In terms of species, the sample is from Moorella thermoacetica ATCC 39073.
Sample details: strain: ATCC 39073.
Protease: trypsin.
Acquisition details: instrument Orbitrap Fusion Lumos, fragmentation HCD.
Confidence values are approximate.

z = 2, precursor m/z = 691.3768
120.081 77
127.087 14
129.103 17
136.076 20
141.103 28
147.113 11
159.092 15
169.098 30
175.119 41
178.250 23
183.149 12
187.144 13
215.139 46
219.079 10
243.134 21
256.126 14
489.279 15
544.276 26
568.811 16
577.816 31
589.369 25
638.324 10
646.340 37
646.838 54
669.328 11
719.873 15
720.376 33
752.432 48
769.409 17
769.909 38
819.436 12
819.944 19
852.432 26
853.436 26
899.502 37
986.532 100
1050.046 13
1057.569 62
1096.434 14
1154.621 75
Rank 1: GGLPASFYTLVTR
Estimated confidence: very strong
Chemical formula: C64H100N16O18 | Theoretical neutral mass: 1380.7402 Da | Mass error: -0.8 ppm | Share of listed intensity explained: 56% | Backbone bonds with an ion: 7 of 12 | Order not fixed by the main ion series: G1-L3, T9-T12
What each peak is: 120.08 is imm F, 136.08 is imm Y, 141.10 is internal PA-CO, 169.10 is internal PA, 175.12 is y1, 187.14 is internal TL-CO, 215.14 is internal TL, 568.81 is y10-H2O^2+, 577.82 is y10^2+, 589.37 is y5, 752.43 is y6, 899.50 is y7, 986.53 is y8, 1057.57 is y9, 1154.62 is y10